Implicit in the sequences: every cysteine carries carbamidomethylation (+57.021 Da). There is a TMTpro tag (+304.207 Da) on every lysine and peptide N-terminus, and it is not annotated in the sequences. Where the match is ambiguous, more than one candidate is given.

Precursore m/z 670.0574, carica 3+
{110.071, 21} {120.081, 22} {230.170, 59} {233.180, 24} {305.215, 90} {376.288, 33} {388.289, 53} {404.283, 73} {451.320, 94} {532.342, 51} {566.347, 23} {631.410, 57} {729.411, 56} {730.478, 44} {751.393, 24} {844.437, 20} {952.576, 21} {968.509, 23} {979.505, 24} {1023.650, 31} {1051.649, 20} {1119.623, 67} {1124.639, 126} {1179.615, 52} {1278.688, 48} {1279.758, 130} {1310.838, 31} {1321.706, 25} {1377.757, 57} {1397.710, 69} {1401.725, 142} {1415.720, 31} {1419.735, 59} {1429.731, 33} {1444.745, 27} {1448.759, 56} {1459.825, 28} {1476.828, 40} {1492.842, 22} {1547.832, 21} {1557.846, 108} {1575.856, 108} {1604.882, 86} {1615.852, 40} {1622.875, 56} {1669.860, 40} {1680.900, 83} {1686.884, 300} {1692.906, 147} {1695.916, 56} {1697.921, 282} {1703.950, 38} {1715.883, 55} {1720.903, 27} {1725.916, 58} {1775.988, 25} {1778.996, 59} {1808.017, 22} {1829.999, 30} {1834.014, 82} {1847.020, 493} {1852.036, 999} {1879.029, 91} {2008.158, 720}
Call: no reliable match
Neutral mass: 2007.150 Da

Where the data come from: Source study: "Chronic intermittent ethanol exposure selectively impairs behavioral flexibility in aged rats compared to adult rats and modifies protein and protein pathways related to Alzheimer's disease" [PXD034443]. Sample source (organism): Rattus norvegicus. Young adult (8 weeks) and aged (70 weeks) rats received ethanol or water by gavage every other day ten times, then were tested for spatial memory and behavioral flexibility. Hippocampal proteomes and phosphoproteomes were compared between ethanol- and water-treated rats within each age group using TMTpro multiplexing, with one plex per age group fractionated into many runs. Experimental condition: material: hippocampus; time: young adult (8 weeks old at start); tmt mix: ethanol gavage and water gavage rats; fraction: 10. Protein digestion was performed with trypsin. The data come from Q Exactive HF.